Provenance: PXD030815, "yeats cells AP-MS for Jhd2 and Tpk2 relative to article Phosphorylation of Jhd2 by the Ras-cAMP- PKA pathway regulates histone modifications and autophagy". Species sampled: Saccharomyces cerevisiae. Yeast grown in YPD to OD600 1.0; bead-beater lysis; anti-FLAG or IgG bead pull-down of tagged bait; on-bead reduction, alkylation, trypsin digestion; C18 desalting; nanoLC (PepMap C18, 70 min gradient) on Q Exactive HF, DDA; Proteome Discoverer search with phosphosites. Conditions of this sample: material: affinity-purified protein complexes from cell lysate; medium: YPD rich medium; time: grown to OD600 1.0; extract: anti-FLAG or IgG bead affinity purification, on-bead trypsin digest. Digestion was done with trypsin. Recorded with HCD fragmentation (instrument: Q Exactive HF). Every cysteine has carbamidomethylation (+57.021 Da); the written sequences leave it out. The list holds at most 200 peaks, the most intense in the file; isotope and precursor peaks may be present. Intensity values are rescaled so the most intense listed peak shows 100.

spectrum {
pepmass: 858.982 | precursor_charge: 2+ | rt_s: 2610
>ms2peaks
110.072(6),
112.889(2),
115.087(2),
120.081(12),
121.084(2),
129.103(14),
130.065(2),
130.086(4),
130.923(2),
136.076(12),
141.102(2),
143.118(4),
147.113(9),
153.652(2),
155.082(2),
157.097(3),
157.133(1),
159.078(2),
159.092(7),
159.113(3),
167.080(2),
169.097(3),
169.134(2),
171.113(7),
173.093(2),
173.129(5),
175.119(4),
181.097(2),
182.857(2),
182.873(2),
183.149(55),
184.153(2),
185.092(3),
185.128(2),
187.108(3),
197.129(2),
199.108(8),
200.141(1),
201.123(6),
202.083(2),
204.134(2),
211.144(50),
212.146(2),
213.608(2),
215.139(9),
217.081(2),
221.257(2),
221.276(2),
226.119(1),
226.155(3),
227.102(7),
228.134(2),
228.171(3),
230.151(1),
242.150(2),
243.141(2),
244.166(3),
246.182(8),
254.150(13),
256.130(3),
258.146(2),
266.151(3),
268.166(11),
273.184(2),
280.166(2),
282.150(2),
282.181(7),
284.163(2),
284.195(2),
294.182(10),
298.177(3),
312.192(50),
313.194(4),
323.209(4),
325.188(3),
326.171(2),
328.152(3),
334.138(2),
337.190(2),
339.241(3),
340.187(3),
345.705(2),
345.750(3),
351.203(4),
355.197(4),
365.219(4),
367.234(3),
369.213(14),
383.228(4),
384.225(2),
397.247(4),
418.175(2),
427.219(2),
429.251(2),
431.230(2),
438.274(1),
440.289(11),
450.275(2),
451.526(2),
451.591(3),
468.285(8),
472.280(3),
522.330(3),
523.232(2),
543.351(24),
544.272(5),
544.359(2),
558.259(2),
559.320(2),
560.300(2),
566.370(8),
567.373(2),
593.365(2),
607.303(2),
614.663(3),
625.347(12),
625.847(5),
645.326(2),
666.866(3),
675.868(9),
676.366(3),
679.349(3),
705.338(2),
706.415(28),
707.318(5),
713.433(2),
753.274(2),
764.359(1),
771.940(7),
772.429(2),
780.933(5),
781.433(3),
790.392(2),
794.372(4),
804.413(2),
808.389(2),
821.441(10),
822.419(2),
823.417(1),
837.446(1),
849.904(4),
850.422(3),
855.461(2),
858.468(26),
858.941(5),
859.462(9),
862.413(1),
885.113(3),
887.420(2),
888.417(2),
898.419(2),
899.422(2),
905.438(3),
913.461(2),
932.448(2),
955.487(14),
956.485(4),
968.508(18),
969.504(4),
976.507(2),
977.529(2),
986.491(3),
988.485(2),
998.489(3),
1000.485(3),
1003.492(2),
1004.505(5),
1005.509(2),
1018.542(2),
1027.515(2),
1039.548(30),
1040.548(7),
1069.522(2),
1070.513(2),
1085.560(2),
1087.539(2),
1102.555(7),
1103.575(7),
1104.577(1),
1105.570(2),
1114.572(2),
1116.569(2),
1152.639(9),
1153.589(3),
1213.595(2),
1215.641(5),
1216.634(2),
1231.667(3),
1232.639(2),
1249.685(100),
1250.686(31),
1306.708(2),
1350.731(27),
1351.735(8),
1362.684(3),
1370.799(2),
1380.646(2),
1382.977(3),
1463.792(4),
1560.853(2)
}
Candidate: GVPITPIAFDYPTVVK
Est. probability: 99%
Elemental formula: C83H129N17O22
Explained intensity: 63%
Cleavages seen: 12 of 15
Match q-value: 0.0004
From protein: Phosphoserine aminotransferase (SER1, P33330)
Protein's organism: Saccharomyces cerevisiae
Precursor neutral mass: 1715.949 Da
Specificity: one end was not made by the enzyme
Residues the ladder does not order: G1-V2, P12-V14
Assignments:
y1	147.11
y2	246.18
y5	543.35
y6	706.42
y7	821.44
y8	968.51
y9	1039.55
y10	1152.64
y11	1249.69
y11++	625.35
y12	1350.73
y12++	675.87
y14++	780.93
b2	157.10
b3	254.15
b4	367.23
b5	468.29
y1-NH3	130.09
y2-H2O	228.17
y7-NH3	804.41
y11-H2O	1231.67
y12-H2O++	666.87
y14-H2O++	771.94
y14-NH3++	772.43
b5-H2O	450.28
a2	129.10
a3	226.16
a4	339.24
a5	440.29
int. IA-CO	157.13
int. VP-CO	169.13
int. TP-CO	171.11
int. TV-CO	173.13
int. TP-H2O	181.10
int. PI-CO	183.15
int. IA	185.13
int. VP	197.13
int. TP	199.11
int. TV	201.12
int. PI	211.14
int. IT	215.14
int. PTV-H2O	280.17
int. PIA	282.18
int. PIT-H2O	294.18
int. PTV	298.18
int. PIT	312.19
int. AFD	334.14
int. TPIA	383.23
int. PTVV	397.25
int. PIAF	429.25
int. PITPI	522.33
int. PITPIA	593.37
immonium F	120.08
immonium Y	136.08
immonium F isotope	121.08
int. PI-CO isotope	184.15
int. PI isotope	212.15
int. PIT isotope	313.19
y5 isotope	544.36
y11++ isotope	625.85
y12++ isotope	676.37
y14++ isotope	781.43
y8 isotope	969.50
y9 isotope	1040.55
y11 isotope	1250.69
y12 isotope	1351.74